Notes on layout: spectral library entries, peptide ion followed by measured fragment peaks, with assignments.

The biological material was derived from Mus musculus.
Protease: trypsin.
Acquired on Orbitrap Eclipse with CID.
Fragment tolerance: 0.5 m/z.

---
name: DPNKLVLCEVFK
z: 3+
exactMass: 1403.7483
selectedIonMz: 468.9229
mz: [185.1, 213.2, 239.1, 253.1, 267.1, 269.1, 281.1, 283.1, 284.7, 295.1, 313.0, 320.2, 320.7, 323.2, 327.1, 334.2, 334.8, 339.0, 355.0, 369.7, 370.2, 373.0, 375.1, 376.8, 377.1, 390.7, 391.3, 393.1, 407.0, 409.1, 411.1, 419.1, 419.7, 423.2, 428.1, 430.5, 431.2, 433.0, 437.7, 449.0, 450.2, 450.6, 451.0, 452.7, 453.1, 455.4, 457.1, 459.2, 459.7, 462.8, 463.2, 522.2, 568.3, 596.3, 596.9, 597.3, 625.3, 626.3, 667.4, 668.3, 738.4, 739.3, 739.7, 740.3]
intensity: [8, 9, 18, 14, 8, 16, 13, 13, 9, 12, 14, 51, 21, 8, 7, 35, 8, 10, 21, 66, 18, 14, 8, 13, 10, 39, 22, 16, 10, 10, 8, 12, 9, 7, 15, 19, 11, 10, 8, 19, 10, 15, 100, 7, 9, 17, 8, 9, 23, 16, 12, 16, 37, 22, 15, 11, 70, 18, 48, 19, 73, 26, 10, 11]
annotation: ["a2", "b2", null, null, null, null, null, null, "b5++", null, null, null, null, null, "b3", "b6++", null, null, null, "y6++", null, null, null, null, null, "b7++", null, null, null, null, null, null, null, null, null, null, null, null, null, null, null, null, null, null, null, null, null, null, null, null, "p-H2O+++", "y4", "b5", null, "y10++", null, "y5", "y5 isotope", "b6", "b6 isotope", "y6", "y6 isotope", null, null]
Estimated confidence: secure

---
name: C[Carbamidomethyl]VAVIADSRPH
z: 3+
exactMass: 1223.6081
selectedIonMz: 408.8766
mz: [157.1, 185.1, 186.1, 215.1, 232.1, 233.1, 243.1, 248.6, 249.1, 253.2, 260.1, 285.2, 298.2, 313.1, 316.7, 329.1, 331.1, 341.6, 345.7, 360.0, 369.2, 373.1, 388.9, 390.5, 390.8, 391.1, 391.7, 392.2, 393.5, 394.9, 397.2, 398.2, 398.7, 399.2, 399.7, 400.2, 400.7, 402.4, 402.9, 403.2, 403.6, 430.3, 447.7, 448.2, 483.2, 483.7, 484.2, 496.3, 513.8, 519.3, 520.2, 543.3, 567.2, 573.3, 574.4, 604.3, 605.3, 611.3, 631.3, 632.4, 633.4, 646.3, 682.3, 729.3]
intensity: [18, 36, 5, 7, 31, 4, 9, 44, 9, 9, 16, 4, 9, 7, 8, 10, 8, 9, 4, 5, 4, 8, 7, 4, 14, 29, 4, 5, 4, 4, 5, 17, 11, 9, 22, 26, 4, 11, 48, 50, 9, 9, 10, 10, 98, 34, 8, 9, 8, 26, 6, 8, 6, 10, 6, 6, 5, 9, 4, 100, 21, 5, 6, 6]
annotation: [null, null, null, null, "a2", null, null, "y4++", null, "y2", "b2", null, null, null, null, null, "b3", "y6++", null, null, null, null, null, null, null, "y3-H2O", null, null, null, null, null, "y7++", null, null, "b8-H2O++", null, null, null, null, "p-H2O+++", null, "b4", "y8++", null, "y9++", null, null, "y4", null, null, null, "b5", null, null, null, null, null, "y5", null, null, null, null, "y6", "b7"]
Estimated confidence: secure